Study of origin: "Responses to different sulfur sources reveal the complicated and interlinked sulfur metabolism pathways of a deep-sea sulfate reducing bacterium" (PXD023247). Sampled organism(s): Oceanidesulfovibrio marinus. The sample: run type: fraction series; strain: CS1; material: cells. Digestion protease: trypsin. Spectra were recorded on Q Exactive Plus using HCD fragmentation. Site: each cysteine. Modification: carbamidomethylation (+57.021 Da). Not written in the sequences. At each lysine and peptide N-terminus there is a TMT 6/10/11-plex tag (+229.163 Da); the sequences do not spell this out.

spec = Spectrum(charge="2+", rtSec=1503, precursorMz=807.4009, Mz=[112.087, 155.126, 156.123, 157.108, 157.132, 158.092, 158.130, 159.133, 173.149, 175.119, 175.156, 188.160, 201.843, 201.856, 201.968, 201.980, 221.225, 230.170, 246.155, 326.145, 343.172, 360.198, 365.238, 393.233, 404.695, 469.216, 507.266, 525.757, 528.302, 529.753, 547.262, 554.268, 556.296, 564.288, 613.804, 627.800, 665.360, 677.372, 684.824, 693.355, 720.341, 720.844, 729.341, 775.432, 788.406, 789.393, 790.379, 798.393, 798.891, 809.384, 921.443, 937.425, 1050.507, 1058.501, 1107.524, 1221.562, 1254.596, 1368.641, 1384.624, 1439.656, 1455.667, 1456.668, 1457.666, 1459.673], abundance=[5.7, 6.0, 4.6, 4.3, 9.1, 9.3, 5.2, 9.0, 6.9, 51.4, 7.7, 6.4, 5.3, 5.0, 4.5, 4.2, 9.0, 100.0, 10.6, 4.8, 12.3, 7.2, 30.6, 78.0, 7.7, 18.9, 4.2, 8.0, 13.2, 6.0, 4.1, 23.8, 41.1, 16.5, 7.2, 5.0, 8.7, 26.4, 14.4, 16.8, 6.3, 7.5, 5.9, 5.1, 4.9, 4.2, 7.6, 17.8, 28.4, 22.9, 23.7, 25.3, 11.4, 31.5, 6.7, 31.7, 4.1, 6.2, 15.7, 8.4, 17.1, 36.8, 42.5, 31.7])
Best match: YYHDEIGFNAR - very strong
Modifications: only the fixed ones; Theoretical neutral mass: 1612.7837 Da; Mass error: +2.2 ppm; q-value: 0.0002; Precursor neutral mass: 1612.787 Da
Labelled peaks: 112.087 -> imm. R-NH3, 157.108 -> y1-H2O, 158.092 -> y1-NH3, 175.119 -> y1, 230.170 -> tag ion, 246.155 -> y2, 343.172 -> y3-NH3, 360.198 -> y3, 365.238 -> a1, 393.233 -> b1, 469.216 -> b5++, 507.266 -> y4, 525.757 -> b6++, 528.302 -> a2, 529.753 -> y9++, 547.262 -> y5-NH3, 554.268 -> b7++, 556.296 -> b2, 564.288 -> y5, 627.800 -> b8++, 665.360 -> a3, 677.372 -> y6, 684.824 -> b9++, 693.355 -> b3, 720.341 -> b10++, 720.844 -> b10++ isotope, 788.406 -> y7-H2O, 789.393 -> y7-NH3, 798.393 -> parent-H2O++, 798.891 -> parent-NH3++, 921.443 -> y8, 937.425 -> b5, 1050.507 -> b6, 1058.501 -> y9, 1107.524 -> b7, 1221.562 -> y10, 1254.596 -> b8, 1368.641 -> b9